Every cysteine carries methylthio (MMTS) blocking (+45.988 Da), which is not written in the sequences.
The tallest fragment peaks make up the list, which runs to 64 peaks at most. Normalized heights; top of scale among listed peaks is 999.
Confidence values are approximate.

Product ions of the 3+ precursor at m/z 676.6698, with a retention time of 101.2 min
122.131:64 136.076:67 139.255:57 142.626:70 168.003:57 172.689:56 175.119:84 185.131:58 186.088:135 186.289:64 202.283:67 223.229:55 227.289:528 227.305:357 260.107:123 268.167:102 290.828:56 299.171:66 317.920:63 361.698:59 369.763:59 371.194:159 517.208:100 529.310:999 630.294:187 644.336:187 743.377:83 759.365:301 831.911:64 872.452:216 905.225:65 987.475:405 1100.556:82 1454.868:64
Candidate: MQAGELIANLDLDDPSAVR
Match confidence: 90%
PTMs: none
Elemental formula: C85H142N24O31S
Calculated monoisotopic mass: 2026.9994 Da
Mass error: -5.8 ppm
Matched intensity: 62%
Backbone bonds with an ion: 11 of 18
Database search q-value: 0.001
Interpreted peaks: y1 175.119, y5 529.310, y6 644.336, y7 759.365, y8 872.452, y9 987.475, y10 1100.556, b2 260.107, b5 517.208, b6 630.294, b7 743.377, internal IA 185.131, internal AN 186.088, internal IAN 299.171, internal AGEL 371.194

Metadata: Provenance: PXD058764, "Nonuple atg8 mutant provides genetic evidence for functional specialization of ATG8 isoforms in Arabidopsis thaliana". Biological source: Arabidopsis thaliana. Conditions of this sample: strain: Col-0; material: seedlings, 7-day-old; extract: streptavidin pull-down of biotinylated proteins, on-bead trypsin digest. Proteolysis was carried out with trypsin. The measurements used Orbitrap Exploris 480 as the mass spectrometer and HCD for fragmentation.